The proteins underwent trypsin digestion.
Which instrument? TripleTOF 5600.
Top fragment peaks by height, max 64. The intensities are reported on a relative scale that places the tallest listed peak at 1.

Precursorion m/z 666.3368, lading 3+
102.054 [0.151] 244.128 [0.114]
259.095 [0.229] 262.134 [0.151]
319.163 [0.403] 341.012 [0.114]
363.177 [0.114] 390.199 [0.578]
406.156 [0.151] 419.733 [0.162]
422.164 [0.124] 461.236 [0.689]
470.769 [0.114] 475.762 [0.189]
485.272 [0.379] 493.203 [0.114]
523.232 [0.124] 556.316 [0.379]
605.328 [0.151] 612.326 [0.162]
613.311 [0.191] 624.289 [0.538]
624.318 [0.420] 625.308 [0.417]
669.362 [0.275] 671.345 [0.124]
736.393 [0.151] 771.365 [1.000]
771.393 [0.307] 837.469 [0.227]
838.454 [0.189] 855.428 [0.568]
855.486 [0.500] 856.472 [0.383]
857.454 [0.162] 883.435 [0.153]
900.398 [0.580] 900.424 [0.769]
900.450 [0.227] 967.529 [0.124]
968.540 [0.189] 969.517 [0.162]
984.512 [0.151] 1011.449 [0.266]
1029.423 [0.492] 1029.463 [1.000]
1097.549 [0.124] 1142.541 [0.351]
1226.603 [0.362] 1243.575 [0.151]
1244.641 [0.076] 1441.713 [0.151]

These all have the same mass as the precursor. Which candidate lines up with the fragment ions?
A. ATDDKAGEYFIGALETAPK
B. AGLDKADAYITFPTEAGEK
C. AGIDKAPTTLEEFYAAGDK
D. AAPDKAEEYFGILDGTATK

C

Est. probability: 99%
Ion assignments: 319.16: y_3 | 390.20: y_4 | 461.24: y_5 | 624.29: y_6 | 771.37: y_7 | 900.40: y_8 | 1029.46: y_9 | 1142.54: y_10 | 1243.58: y_11 | 1441.71: y_13 | 485.27: b_5 | 556.32: b_6 | 968.54: b_10 | 1226.60: b_12 | 244.13: y_2-H2O | 1011.45: y_9-H2O | 736.39: b_8-H2O | 475.76: b_10-H2O++ | 259.10: int. EE | 102.05: imm E